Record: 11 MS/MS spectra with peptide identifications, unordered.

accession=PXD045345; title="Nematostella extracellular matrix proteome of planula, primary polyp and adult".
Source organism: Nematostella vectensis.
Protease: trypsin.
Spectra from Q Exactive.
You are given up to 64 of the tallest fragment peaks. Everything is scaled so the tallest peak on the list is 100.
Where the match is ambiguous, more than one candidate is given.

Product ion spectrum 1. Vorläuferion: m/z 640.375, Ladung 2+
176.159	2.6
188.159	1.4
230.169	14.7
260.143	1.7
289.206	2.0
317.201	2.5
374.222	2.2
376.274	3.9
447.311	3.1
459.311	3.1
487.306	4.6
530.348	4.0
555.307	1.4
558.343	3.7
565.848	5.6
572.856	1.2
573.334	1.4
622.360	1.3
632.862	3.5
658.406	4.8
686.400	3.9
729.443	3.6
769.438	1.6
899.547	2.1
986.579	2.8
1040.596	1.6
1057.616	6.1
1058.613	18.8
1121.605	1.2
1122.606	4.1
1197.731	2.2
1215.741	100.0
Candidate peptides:
  (+229.16)-SGLAQM(+15.99)AK(+229.16): 0.90
Explained intensity: 28%; Cleavages seen: 7 of 7; From protein: pyridoxal 5'-phosphate synthase (glutamine hydrolyzing) (NEMVEDRAFT_v1g194582, A7SXL5); Residues whose order the peaks leave open: none
Fragment assignments: 230.169 intact tag | 658.406 a5 | 487.306 b3 | 530.348 a4 | 376.274 y1 | 686.400 b5 | 558.343 b4 | 729.443 y5-CH4SO | 447.311 y2 | 459.311 a3 | 317.201 b1 | 374.222 b2 | 899.547 y7-CH4SO | 289.206 a1 | 769.438 b6-CH4SO

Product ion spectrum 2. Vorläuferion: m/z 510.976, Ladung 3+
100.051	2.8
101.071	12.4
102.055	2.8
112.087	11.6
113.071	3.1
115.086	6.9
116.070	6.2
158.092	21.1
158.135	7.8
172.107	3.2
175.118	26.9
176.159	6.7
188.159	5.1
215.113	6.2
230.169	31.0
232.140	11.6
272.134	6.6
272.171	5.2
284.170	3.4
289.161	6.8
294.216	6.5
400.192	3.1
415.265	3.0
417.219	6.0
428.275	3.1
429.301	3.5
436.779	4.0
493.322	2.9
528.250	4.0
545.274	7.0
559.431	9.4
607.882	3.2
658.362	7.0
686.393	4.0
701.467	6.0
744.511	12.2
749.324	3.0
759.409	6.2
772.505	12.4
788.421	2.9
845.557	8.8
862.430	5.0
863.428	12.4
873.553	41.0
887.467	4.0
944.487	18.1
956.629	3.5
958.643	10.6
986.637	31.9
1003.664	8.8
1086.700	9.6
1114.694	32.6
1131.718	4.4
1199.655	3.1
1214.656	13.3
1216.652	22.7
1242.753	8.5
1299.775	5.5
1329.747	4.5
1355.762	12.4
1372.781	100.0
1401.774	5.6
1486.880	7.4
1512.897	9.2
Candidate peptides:
  (+229.16)-K(+229.16)GGATLQQGGR: 0.99
Explained intensity: 57%; Cleavages seen: 10 of 10; From protein: Ig-like domain-containing protein (NEMVEDRAFT_v1g134128, A7SVH6); Residues whose order the peaks leave open: none
Fragment assignments: 873.553 b5 | 1114.694 b7 | 986.637 b6 | 230.169 intact tag | 175.118 y1 | 158.092 y1-NH3 | 944.487 y10 | 101.071 imm Q | 772.505 b4 | 744.511 a4 | 112.087 imm R-NH3 | 232.140 y2 | 958.643 a6 | 1086.700 a7 | 559.431 a1 | 845.557 a5 | 1242.753 b8 | 658.362 y6 | 545.274 y5 | 289.161 y3 | 272.134 y3-NH3 | 294.216 b1 2+ | 215.113 y2-NH3 | 759.409 y7 | 701.467 b3 | 417.219 y4 | 1299.775 b9 | 528.250 y5-NH3 | 887.467 y9 | 428.275 b5-H2O 2+ | 400.192 y4-NH3

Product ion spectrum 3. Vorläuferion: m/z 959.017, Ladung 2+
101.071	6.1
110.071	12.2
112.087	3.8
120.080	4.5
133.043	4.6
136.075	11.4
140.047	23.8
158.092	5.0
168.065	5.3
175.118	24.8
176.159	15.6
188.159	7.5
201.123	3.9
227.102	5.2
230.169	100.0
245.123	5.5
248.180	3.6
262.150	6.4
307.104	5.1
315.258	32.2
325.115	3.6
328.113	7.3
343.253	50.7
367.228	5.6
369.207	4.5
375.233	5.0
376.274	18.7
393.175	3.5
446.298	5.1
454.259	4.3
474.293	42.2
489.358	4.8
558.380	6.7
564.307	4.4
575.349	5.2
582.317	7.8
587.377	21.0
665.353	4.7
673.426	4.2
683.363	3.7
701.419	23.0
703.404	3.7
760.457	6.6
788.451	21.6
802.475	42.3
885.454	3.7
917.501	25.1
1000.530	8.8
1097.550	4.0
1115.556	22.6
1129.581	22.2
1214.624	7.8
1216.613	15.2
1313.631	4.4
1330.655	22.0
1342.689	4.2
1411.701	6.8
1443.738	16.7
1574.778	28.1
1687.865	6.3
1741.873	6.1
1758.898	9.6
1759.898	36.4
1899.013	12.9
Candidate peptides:
  (+229.16)-IMLNSPDDVQSIISR: 0.99
Explained intensity: 71%; Cleavages seen: 12 of 14; From protein: PCI domain-containing protein (NEMVEDRAFT_v1g219029, A7SXG5); Residues whose order the peaks leave open: P6-D7, S11-I12
Fragment assignments: 230.169 intact tag | 343.253 b1 | 802.475 y7 | 474.293 b2 | 315.258 a1 | 1574.778 y14 | 917.501 y8 | 175.118 y1 | 701.419 b4 | 1115.556 b8 | 1129.581 y10 | 1330.655 y12 | 788.451 b5 | 587.377 b3 | 1443.738 y13 | 1216.613 y11 | 1000.530 b7 | 1214.624 b9 | 328.113 internal PDD | 1411.701 b11-H2O | 760.457 a5 | 262.150 y2 | 101.071 imm Q | 245.123 y2-NH3 | 575.349 y5 | 446.298 a2 | 375.233 y3 | 158.092 y1-NH3 | 1313.631 y12-NH3 | 673.426 a4 | 1342.689 b10 | 1097.550 b8-H2O | 201.123 internal SI | 112.087 imm R-NH3 | 703.404 y6

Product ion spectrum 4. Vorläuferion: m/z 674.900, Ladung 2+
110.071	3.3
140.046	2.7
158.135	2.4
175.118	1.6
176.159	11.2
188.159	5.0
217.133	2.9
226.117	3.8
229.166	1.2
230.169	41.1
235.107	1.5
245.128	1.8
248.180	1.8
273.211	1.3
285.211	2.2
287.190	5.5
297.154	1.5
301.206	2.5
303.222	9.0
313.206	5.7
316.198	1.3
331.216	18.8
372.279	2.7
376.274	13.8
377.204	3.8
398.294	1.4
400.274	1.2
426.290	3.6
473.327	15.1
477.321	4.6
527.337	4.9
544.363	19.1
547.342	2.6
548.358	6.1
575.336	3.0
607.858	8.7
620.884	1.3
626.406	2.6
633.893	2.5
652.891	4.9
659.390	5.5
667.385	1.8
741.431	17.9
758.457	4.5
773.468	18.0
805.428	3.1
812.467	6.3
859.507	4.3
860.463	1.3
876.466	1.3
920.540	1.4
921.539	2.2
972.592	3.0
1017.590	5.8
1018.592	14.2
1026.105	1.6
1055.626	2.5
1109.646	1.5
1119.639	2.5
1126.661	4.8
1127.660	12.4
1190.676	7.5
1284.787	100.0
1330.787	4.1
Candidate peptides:
  (+229.16)-M(+15.99)LTVDAPK(+229.16): 0.99
Explained intensity: 33%; Cleavages seen: 7 of 7; From protein: calcium/calmodulin-dependent protein kinase (NEMVEDRAFT_v1g157808, A7RF52); Residues whose order the peaks leave open: none
Fragment assignments: 230.169 intact tag | 544.363 y3 | 741.431 y5-NH3 | 473.327 y2 | 376.274 y1 | 812.467 b6-CH4SO | 659.390 y4 | 527.337 y3-NH3 | 758.457 y5 | 859.507 y6 | 377.204 b1 | 426.290 b2-CH4SO | 805.428 b5 | 972.592 y7 | 626.406 b4-CH4SO | 876.466 b6

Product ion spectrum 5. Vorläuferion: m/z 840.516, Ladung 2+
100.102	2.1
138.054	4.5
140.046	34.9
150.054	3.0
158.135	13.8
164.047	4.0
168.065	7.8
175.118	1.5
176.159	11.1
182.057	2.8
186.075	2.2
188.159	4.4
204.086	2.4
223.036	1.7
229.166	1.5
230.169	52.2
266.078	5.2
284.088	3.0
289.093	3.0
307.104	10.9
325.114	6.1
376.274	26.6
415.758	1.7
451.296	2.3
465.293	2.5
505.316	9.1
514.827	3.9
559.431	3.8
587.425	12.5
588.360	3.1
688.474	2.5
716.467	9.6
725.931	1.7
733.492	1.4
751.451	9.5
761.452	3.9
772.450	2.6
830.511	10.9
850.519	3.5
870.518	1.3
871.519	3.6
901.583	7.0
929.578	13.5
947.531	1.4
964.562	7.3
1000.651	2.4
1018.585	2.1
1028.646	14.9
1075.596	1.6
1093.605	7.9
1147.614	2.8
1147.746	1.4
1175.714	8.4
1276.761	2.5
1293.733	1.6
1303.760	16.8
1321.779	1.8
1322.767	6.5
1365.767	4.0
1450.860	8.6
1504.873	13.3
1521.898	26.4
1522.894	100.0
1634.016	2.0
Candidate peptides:
  (+229.16)-K(+229.16)ENVVFEK(+229.16): 0.99
Explained intensity: 39%; Cleavages seen: 7 of 7; From protein: ADF-H domain-containing protein (NEMVEDRAFT_v1g236923, A7S4X7); Residues whose order the peaks leave open: none
Fragment assignments: 230.169 intact tag | 376.274 y1 | 1028.646 b5 | 929.578 b4 | 587.425 b1 | 830.511 b3 | 716.467 b2 | 751.451 y4 | 505.316 y2 | 1175.714 b6 | 1093.605 y7 | 964.562 y6 | 901.583 a4 | 514.827 b5 2+ | 559.431 a1 | 850.519 y5 | 588.360 b6 2+ | 465.293 b4 2+ | 688.474 a2 | 1000.651 a5 | 1075.596 y7-H2O | 947.531 y6-NH3

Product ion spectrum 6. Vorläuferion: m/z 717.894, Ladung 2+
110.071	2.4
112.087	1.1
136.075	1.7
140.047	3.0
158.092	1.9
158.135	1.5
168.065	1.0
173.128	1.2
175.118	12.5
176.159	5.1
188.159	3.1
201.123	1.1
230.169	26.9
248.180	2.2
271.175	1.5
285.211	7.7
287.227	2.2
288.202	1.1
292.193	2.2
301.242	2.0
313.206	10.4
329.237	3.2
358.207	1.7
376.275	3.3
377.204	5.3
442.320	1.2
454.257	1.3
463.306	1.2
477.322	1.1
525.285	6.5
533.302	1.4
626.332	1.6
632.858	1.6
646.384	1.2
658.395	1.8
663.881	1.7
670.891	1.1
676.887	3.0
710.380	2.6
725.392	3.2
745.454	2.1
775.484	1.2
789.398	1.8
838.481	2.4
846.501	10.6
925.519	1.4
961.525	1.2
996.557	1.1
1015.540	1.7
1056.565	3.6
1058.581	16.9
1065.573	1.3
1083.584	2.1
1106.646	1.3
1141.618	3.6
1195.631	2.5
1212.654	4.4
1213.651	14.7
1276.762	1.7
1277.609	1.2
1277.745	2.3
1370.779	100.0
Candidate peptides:
  (+229.16)-M(+15.99)PDTVLSASLR: 0.99
Explained intensity: 32%; Cleavages seen: 8 of 10; From protein: Uncharacterized protein (NEMVEDRAFT_v1g240580, A7RTJ6); Residues whose order the peaks leave open: S7-S9
Fragment assignments: 230.169 intact tag | 1058.581 y10 | 175.118 y1 | 846.501 y8 | 525.285 b3-CH4SO | 377.204 b1 | 838.481 b6-CH4SO | 1083.584 b9-CH4SO | 745.454 y7 | 158.092 y1-NH3 | 789.398 b5 | 358.207 y3-NH3 | 626.332 b4-CH4SO | 271.175 y2-NH3 | 925.519 b7-CH4SO | 533.302 y5 | 646.384 y6 | 961.525 y9 | 996.557 b8-CH4SO | 112.087 imm R-NH3 | 288.202 y2

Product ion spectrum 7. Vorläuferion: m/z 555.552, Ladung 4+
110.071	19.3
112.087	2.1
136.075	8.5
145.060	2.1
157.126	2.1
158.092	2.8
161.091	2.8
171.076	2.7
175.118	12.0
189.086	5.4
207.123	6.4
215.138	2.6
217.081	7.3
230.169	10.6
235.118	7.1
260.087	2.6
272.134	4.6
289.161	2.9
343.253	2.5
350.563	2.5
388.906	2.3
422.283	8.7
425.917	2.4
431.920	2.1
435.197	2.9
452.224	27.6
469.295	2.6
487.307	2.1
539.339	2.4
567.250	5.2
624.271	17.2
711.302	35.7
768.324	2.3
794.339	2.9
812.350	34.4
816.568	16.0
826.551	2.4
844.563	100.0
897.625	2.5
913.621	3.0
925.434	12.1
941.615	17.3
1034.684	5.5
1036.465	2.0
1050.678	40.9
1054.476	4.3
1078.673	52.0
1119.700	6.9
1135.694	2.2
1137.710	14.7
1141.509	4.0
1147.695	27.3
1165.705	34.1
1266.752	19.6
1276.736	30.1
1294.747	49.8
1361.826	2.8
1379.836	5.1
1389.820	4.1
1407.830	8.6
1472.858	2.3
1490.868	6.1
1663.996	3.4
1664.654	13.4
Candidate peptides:
  (+229.16)-LGSK(+229.16)PHSELTSGDYNR: 0.99
Explained intensity: 92%; Cleavages seen: 14 of 15; From protein: ShKT domain-containing protein (NEMVEDRAFT_v1g214461, A7SMA6); Residues whose order the peaks leave open: G2-S3
Fragment assignments: 844.563 b4 | 1078.673 b6 | 1294.747 b8 | 1050.678 a6 | 711.302 y6 | 812.350 y7 | 1165.705 b7 | 1276.736 b8-H2O | 452.224 y3 | 1147.695 b7-H2O | 1266.752 a8 | 110.071 imm H | 941.615 b5 | 624.271 y5 | 816.568 a4 | 1137.710 a7 | 925.434 y8 | 175.118 y1 | 230.169 intact tag | 1407.830 b9 | 136.075 imm Y | 217.081 internal SE | 235.118 internal PH | 207.123 internal PH-CO | 1490.868 b10-H2O | 189.086 internal TS | 567.250 y4 | 1379.836 a9 | 272.134 y2-NH3 | 1054.476 y9 | 1389.820 b9-H2O | 1141.509 y10 | 913.621 a5 | 435.197 y3-NH3 | 289.161 y2 | 794.339 y7-H2O | 158.092 y1-NH3 | 161.091 internal TS-CO | 171.076 internal TS-H2O | 469.295 b3-H2O | 215.138 internal LT | 260.087 internal SGD | 343.253 b1 | 826.551 b4-H2O | 487.307 b3 | 112.087 imm R-NH3 | 145.060 internal GS | 1036.465 y9-H2O

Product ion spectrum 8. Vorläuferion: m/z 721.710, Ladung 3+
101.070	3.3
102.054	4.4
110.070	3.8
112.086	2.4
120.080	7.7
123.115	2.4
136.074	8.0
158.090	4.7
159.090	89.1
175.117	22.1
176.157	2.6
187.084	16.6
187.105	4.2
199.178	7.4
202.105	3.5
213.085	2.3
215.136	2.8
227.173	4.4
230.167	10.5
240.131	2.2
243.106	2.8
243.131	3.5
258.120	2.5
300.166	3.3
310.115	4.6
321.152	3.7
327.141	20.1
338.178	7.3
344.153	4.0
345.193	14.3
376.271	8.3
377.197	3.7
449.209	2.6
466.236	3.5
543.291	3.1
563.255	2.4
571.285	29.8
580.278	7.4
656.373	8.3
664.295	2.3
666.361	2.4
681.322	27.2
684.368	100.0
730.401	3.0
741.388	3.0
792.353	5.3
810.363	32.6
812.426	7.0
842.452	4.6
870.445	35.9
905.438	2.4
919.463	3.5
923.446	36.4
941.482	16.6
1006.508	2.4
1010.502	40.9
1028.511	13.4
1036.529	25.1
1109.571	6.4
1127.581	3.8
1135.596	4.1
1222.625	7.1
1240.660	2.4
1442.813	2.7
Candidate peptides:
  (+229.16)-DPELWASVLLETNQYR: 0.99
Explained intensity: 86%; Cleavages seen: 14 of 15; From protein: Clathrin heavy chain (NEMVEDRAFT_v1g163153, A7RVC0); Residues whose order the peaks leave open: P2-E3
Fragment assignments: 684.368 b4 | 159.090 imm W | 1010.502 b7-H2O | 923.446 y7 | 870.445 b5 | 810.363 y6 | 571.285 b3 | 681.322 y5 | 1036.529 y8 | 175.117 y1 | 941.482 b6 | 345.193 b1 | 1028.511 b7 | 230.167 intact tag | 656.373 a4 | 136.074 imm Y | 199.178 internal LL-CO | 580.278 y4 | 338.178 y2 | 1222.625 y10 | 1109.571 b8-H2O | 792.353 y6-H2O | 158.090 y1-NH3 | 842.452 a5 | 102.054 imm E | 227.173 internal LL | 187.105 internal SV | 1135.596 y9 | 344.153 internal TNQ | 1127.581 b8 | 321.152 y2-NH3 | 466.236 y3 | 243.131 internal EL | 300.166 internal LW | 101.070 imm Q | 543.291 a3 | 243.106 internal NQ | 215.136 internal EL-CO | 449.209 y3-NH3 | 258.120 internal WA | 666.361 b4-H2O | 1240.660 b9 | 905.438 y7-H2O | 112.086 imm R-NH3 | 563.255 y4-NH3 | 664.295 y5-NH3

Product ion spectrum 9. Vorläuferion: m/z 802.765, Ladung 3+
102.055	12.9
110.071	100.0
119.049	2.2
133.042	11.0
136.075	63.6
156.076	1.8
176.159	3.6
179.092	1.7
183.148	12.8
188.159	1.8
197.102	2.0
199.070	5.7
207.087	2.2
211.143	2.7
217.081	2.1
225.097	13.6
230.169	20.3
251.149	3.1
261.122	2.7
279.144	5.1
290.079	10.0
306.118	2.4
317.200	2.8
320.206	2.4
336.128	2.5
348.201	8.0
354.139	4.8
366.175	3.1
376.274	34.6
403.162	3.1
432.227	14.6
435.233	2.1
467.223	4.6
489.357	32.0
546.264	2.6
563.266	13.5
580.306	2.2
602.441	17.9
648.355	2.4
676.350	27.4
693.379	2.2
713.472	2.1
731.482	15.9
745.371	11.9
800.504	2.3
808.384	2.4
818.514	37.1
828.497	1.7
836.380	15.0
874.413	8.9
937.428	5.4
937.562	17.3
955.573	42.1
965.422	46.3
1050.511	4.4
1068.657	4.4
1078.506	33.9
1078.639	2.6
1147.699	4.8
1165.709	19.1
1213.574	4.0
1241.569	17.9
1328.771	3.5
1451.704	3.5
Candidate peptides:
  (+229.16)-SDMLC(+57.02)ELYPIHSEILK(+229.16): 0.99
Explained intensity: 93%; Cleavages seen: 15 of 15; From protein: DUF985 domain-containing protein (NEMVEDRAFT_v1g192342, A7SQ90); Residues whose order the peaks leave open: none
Fragment assignments: 110.071 imm H | 136.075 imm Y | 965.422 b6 | 955.573 y6 | 818.514 y5 | 376.274 y1 | 1078.506 b7 | 489.357 y2 | 676.350 b4 | 230.169 intact tag | 1165.709 y8 | 602.441 y3 | 1241.569 b8 | 937.562 y6-H2O | 731.482 y4 | 836.380 b5 | 432.227 b2 | 225.097 internal HS | 563.266 b3 | 102.055 imm E | 183.148 internal PI-CO | 133.042 imm C(cam) | 290.079 internal C(+57.02)E | 348.201 internal PIH | 199.070 internal SE-H2O | 937.428 a6 | 354.139 internal HSE | 1147.699 y8-H2O | 467.223 internal IHSE | 1050.511 a7 | 1068.657 y7 | 1213.574 a8 | 1451.704 b10 | 1328.771 y9 | 403.162 internal LC(+57.02)E | 251.149 internal IH | 317.200 b1 | 211.143 internal PI | 261.122 internal YP | 336.128 internal HSE-H2O | 648.355 a4 | 808.384 a5 | 800.504 y5-H2O | 207.087 internal HS-H2O | 435.233 internal PIHS | 713.472 y4-H2O | 217.081 internal SE | 197.102 internal HS-CO

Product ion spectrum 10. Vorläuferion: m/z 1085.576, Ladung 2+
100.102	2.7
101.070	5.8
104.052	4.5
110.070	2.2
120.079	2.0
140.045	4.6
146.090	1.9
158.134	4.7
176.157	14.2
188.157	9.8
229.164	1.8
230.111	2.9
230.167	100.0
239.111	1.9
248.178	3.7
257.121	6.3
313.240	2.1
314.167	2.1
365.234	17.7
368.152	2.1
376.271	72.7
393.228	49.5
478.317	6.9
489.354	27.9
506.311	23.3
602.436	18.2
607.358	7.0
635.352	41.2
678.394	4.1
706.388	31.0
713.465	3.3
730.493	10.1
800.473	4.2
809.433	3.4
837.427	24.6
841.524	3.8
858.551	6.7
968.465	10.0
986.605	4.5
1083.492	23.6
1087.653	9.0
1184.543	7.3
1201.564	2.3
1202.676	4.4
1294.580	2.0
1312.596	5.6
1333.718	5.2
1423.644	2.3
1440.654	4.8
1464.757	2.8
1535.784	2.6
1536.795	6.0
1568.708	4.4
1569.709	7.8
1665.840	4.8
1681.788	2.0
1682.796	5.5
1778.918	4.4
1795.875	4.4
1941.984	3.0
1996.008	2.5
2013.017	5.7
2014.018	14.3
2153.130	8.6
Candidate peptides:
  (+229.16)-YLEAMMDTQQQLIK(+229.16): 0.99
Explained intensity: 82%; Cleavages seen: 13 of 13; From protein: Sorting nexin-2 (NEMVEDRAFT_v1g134716, A7SW17); Residues whose order the peaks leave open: none
Fragment assignments: 230.167 intact tag | 376.271 y1 | 393.228 b1 | 635.352 b3 | 706.388 b4 | 489.354 y2 | 837.427 b5 | 1083.492 b7 | 506.311 b2 | 602.436 y3 | 365.234 a1 | 730.493 y4 | 968.465 b6 | 1087.653 y7 | 1569.709 b11 13C | 1184.543 b8 | 607.358 a3 | 478.317 a2 | 858.551 y5 | 257.121 internal QQ | 101.070 imm Q | 1312.596 b9 | 1333.718 y9 | 1440.654 b10 | 104.052 imm M | 986.605 y6 | 1202.676 y8 | 1568.708 b11 | 678.394 a4 | 841.524 y5-NH3 | 809.433 a5 | 713.465 y4-NH3 | 230.111 internal TQ | 1464.757 y10 | 1535.784 y11 | 314.167 internal LEA | 1294.580 b9-H2O | 1681.788 b12

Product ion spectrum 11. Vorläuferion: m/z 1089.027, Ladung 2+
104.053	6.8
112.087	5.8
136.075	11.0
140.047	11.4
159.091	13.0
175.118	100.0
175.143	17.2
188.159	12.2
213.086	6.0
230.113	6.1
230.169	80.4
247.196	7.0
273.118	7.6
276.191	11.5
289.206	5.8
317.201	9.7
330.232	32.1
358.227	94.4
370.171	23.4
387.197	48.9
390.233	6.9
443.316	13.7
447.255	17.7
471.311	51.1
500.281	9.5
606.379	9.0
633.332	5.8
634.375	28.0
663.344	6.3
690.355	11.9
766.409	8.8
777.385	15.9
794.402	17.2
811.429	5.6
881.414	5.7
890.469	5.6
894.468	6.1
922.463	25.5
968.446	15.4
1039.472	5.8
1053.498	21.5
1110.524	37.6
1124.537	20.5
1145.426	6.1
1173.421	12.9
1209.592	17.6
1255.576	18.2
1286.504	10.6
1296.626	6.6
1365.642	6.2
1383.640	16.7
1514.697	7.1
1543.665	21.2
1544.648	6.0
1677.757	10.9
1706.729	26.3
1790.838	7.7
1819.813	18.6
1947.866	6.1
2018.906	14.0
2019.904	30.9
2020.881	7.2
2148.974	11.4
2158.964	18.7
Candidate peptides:
  (+229.16)-QLYC(+57.02)QMGVSSMYIPDR: 0.99
Explained intensity: 74%; Cleavages seen: 13 of 15; From protein: Integrin alpha-2 domain-containing protein (NEMVEDRAFT_v1g238305, A7RHH6); Residues whose order the peaks leave open: S10-M11, P14-D15
Fragment assignments: 175.118 y1 | 358.227 b1 | 230.169 intact tag | 471.311 b2 | 387.197 y3 | 1110.524 b7 | 330.232 a1 | 634.375 b3 | 1706.729 y14 | 922.463 b5 | 370.171 y3-NH3 | 1053.498 b6 | 1543.665 y13 | 1124.537 y10 | 1819.813 y15 | 1255.576 y11 | 1209.592 b8 | 794.402 b4 | 777.385 b4-NH3 | 968.446 y8 | 443.316 a2 | 136.075 imm Y | 1677.757 b12 | 500.281 y4 | 606.379 a3 | 766.409 a4 | 1790.838 b13 | 273.118 y2-NH3 | 1514.697 b11 | 104.053 imm M | 1296.626 b9 | 663.344 y5 | 1365.642 b10-H2O | 894.468 a5 | 213.086 internal PD | 112.087 imm R-NH3 | 881.414 y7